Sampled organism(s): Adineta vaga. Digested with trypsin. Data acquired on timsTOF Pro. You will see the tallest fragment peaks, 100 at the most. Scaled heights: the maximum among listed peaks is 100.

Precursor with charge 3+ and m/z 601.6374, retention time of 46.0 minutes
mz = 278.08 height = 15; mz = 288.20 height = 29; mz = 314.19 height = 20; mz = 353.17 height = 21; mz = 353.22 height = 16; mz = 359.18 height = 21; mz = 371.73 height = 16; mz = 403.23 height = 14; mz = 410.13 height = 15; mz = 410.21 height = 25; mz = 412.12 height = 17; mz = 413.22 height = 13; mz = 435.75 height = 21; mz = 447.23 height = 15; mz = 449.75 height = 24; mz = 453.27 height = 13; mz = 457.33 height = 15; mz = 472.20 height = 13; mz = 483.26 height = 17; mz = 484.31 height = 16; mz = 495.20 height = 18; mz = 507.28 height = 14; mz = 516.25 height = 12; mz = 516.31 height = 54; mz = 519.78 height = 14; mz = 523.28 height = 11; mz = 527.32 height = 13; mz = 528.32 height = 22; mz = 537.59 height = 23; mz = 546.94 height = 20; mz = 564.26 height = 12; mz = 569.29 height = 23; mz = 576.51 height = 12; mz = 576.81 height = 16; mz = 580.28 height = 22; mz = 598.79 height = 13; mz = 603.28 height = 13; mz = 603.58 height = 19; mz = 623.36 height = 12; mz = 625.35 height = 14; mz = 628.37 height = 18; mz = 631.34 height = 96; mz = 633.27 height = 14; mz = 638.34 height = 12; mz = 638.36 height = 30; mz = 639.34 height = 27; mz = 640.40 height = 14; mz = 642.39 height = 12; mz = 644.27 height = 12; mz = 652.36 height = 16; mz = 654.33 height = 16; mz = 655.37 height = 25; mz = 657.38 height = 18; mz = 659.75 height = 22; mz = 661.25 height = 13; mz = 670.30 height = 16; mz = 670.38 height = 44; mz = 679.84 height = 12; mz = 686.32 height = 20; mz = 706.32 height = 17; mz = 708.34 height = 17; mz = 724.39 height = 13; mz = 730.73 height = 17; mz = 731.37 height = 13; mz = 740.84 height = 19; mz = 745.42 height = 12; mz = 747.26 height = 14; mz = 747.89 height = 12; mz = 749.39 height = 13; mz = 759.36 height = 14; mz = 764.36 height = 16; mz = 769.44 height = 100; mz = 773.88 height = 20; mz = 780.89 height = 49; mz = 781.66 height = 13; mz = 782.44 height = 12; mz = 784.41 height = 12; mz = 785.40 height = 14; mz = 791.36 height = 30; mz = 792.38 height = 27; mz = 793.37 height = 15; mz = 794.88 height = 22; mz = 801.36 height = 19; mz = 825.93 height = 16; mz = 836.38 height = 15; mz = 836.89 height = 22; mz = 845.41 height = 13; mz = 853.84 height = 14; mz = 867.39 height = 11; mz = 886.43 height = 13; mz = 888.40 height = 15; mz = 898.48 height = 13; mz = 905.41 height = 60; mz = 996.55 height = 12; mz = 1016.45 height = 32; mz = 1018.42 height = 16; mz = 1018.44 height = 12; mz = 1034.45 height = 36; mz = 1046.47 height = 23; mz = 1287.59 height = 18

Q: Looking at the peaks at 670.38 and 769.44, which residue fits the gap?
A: The spacing comes out at 99.06. That corresponds to valine (V), residue mass 99.07.

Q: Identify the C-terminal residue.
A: It is arginine (R).

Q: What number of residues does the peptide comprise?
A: A total of 15 residues.

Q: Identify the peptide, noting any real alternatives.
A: LEKLEGVENC[+57.0215]DIDIR
Est. probability: 99%
Runners-up: none in contention

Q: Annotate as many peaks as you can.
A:
  288.20 y_2
  353.22 b_3-18
  403.23 y_3
  449.75 b_8^2
  484.31 b_4
  516.31 y_4
  631.34 y_5
  652.36 b_6-18
  670.38 b_6
  769.44 b_7
  780.89 y_13^2
  791.36 y_6
  836.89 y_14-17^2
  845.41 y_14^2
  888.40 y_7-17
  898.48 b_8
  905.41 y_7
  1016.45 y_8-18
  1034.45 y_8
  1287.59 b_11

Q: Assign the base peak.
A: The m/z 769.44 peak is b_7, meaning the first 7 residues (LEKLEGV), charge 1+.

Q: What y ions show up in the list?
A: y2, y3, y4, y5, y6, y7, y8, y13 and y14.

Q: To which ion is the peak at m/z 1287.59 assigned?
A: m/z 1287.59 is due to b_11, that is, the first 11 residues (LEKLEGVENCD), charge 1+.